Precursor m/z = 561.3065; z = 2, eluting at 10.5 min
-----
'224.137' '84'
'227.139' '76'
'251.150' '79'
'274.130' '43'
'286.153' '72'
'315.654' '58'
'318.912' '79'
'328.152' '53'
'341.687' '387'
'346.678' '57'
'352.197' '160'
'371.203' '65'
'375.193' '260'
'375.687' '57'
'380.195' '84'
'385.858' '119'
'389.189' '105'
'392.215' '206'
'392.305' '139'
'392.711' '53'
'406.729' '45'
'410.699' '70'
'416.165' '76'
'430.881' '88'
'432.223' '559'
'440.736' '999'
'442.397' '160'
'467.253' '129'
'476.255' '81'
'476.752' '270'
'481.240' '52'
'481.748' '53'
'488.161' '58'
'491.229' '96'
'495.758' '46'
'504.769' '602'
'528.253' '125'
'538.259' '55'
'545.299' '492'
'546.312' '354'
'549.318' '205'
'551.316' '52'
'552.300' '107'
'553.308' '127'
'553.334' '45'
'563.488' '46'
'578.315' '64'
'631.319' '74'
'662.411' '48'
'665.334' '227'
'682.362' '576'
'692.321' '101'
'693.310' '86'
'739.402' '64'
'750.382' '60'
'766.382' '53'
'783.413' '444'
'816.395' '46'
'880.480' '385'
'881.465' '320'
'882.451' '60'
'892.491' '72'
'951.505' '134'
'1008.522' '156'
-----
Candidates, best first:
  IGAPTHLEQR | high
Mods: none | Formula: C48H80N16O15 | Precursor mass error: -0.4 ppm | Bond coverage: 7 of 9 | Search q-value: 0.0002 | Observed mass: 1120.598 Da
Marked peaks: b(3)-H2O+ at 224.137, int HL at 251.150, y(2)-NH3+ at 286.153, y(5)++ at 341.687, int THL at 352.197, int HLE at 380.195, y(6)++ at 392.215, y(3)+ at 432.223, y(7)++ at 440.736, y(8)-H2O++ at 467.253, y(8)++ at 476.255, int THLE at 481.240, y(9)-H2O++ at 495.758, y(9)++ at 504.769, y(4)+ at 545.299, precursor-H2O++ at 552.300, y(5)-NH3+ at 665.334, y(5)+ at 682.362, y(6)-NH3+ at 766.382, y(6)+ at 783.413, y(7)+ at 880.480, y(8)+ at 951.505, y(9)+ at 1008.522

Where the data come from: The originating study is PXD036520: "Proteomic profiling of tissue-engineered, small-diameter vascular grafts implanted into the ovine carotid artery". Origin (species): Ovis aries. Peptides were generated by digestion with trypsin. These spectra were measured on timsTOF Pro.